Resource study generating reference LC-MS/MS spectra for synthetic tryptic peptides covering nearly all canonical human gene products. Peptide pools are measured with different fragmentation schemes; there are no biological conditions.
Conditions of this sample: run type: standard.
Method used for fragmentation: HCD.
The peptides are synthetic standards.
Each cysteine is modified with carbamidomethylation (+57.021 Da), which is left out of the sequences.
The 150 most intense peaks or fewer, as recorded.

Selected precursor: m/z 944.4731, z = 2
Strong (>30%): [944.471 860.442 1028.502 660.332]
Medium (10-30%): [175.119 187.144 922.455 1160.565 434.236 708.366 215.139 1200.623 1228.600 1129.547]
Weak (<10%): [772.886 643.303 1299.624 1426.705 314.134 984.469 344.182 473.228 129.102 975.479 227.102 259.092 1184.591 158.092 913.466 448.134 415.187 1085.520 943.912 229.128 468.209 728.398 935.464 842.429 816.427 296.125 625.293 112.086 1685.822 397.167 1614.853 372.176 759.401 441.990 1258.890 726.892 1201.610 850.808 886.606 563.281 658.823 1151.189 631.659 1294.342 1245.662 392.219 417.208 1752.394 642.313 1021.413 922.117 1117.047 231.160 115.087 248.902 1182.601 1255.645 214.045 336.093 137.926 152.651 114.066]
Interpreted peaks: 175.12 (y1); 434.24 (y4); 563.28 (y5); 660.33 (y6); 759.40 (y7); 860.44 (y8); 975.48 (y9); 1160.57 (y11); 658.82 (y12^2); 708.37 (y13^2); 772.89 (y14^2); 215.14 (b2); 344.18 (b3); 473.23 (b4); 728.40 (b6); 913.47 (b8); 1028.50 (b9); 1129.55 (b10); 1228.60 (b11); 158.09 (y1-17); 229.13 (y2-17); 417.21 (y4-17); 642.31 (y6-18); 643.30 (y6-17); 842.43 (y8-18); 1085.52 (y10-18); 1299.62 (y12-17); 187.14 (a2); 1200.62 (a11); 935.46 (parent-18^2); 944.47 (parent^2); 227.10 (int(PE)); 259.09 (int(EE)); 296.13 (int(PES-18)); 314.13 (int(PES)); 372.18 (int(LEE)); 112.09 (imm(R-17))
Putative IDs:
* TLEEVRGQDTVPESTAR, probability 99%
Elemental formula: C77H130N24O31
Theoretical neutral mass: 1886.9334 Da
Precursor mass error: -0.9 ppm
Intensity explained: 74%
Bonds covered: 12 of 16
Neutral mass: 1886.932 Da
Residues the ladder does not order: T1-L2, G7-Q8, S14-A16